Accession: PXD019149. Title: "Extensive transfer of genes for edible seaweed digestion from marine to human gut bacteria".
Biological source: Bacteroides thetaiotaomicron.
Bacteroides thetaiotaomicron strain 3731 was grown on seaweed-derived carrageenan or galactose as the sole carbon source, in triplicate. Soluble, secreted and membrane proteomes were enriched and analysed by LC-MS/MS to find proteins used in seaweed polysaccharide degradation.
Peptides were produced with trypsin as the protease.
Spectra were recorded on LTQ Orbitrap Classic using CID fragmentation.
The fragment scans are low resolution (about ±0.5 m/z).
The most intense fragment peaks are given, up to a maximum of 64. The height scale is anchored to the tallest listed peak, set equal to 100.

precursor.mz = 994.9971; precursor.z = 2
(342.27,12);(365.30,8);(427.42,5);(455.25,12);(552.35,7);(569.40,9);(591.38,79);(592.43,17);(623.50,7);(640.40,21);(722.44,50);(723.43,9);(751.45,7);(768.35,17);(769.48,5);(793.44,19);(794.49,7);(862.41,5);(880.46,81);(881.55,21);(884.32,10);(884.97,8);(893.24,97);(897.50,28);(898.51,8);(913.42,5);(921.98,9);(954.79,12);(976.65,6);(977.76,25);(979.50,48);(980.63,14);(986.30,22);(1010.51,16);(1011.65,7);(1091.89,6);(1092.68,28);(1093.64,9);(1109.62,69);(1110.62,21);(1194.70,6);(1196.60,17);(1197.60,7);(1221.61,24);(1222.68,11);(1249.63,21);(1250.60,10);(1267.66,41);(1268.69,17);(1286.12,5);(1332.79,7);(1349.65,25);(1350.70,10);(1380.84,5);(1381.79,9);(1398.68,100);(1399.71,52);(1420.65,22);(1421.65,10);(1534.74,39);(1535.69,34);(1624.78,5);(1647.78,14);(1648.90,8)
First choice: FGHINAQEIVSAMPEFAK (confident)
Formula: C90H137N23O26S | Calculated mass: 1987.9826 Da | Cleavages seen: 13 of 17 | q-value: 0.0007 | Protein's organism: Bacteroides thetaiotaomicron | Order not shown by the fragments: F1-G2, P14-E15, F16-K18
Identified fragments: 1398.68 = b13+; 893.24 = y16++; 880.46 = y8+; 591.38 = y5+; 1109.62 = b10+; 1399.71 = b13+ M+1; 722.44 = y6+; 979.50 = y9+; 1267.66 = b12+; 1534.74 = y14+; 1535.69 = y14+ M+1; 897.50 = b8+; 1092.68 = y10+; 1349.65 = y12+; 1221.61 = y11+; 986.30 = parent-H2O++; 1420.65 = y13+; 881.55 = y8+ M+1; 1110.62 = b10+ M+1; 1249.63 = b12-H2O+; 640.40 = b6+; 793.44 = y7+; 592.43 = y5+ M+1; 1268.69 = b12+ M+1; 768.35 = b7+; 1196.60 = b11+; 1010.51 = b9+; 980.63 = y9+ M+1; 1647.78 = y15+; 342.27 = b3+; 455.25 = b4+; 1222.68 = y11+ M+1; 1250.60 = b12-H2O+ M+1; 1350.70 = y12+ M+1; 1421.65 = y13+ M+1; 1381.79 = b13-NH3+; 723.43 = y6+ M+1; 569.40 = b5+; 1093.64 = y10+ M+1; 1648.90 = y15+ M+1; 898.51 = b8+ M+1; 365.30 = y3+; 623.50 = b6-NH3+; 1011.65 = b9+ M+1; 1197.60 = b11+ M+1; 1332.79 = y12-NH3+; 552.35 = b5-NH3+; 751.45 = b7-NH3+; 794.49 = y7+ M+1; 1380.84 = b13-H2O+; 769.48 = b7+ M+1; 1624.78 = b15+; 427.42 = a4+; 862.41 = y8-H2O+